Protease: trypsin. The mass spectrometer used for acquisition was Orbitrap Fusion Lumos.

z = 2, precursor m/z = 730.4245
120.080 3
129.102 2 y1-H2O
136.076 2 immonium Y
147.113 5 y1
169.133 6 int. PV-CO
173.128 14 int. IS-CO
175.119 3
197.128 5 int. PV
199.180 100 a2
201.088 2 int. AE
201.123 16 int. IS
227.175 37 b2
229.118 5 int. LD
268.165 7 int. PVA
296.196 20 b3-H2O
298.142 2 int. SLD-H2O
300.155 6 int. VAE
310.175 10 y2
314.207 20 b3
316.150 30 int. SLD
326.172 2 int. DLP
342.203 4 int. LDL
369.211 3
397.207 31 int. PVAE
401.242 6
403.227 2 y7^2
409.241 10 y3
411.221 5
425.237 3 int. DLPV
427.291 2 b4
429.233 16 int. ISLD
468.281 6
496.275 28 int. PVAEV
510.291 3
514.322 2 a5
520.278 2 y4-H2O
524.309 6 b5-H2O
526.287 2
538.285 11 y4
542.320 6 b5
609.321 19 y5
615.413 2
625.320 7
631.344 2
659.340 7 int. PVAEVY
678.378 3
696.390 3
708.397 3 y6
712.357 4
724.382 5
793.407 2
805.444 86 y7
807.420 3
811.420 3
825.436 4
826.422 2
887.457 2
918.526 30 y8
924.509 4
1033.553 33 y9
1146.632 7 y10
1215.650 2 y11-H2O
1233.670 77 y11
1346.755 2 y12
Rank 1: IISLDLPVAEVYK (0.99)
Modifications: none | Monoisotopic mass: 1458.8334 Da | Mass error: +0.7 ppm | Intensity explained: 90% | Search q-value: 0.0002 | Order taken from the database: none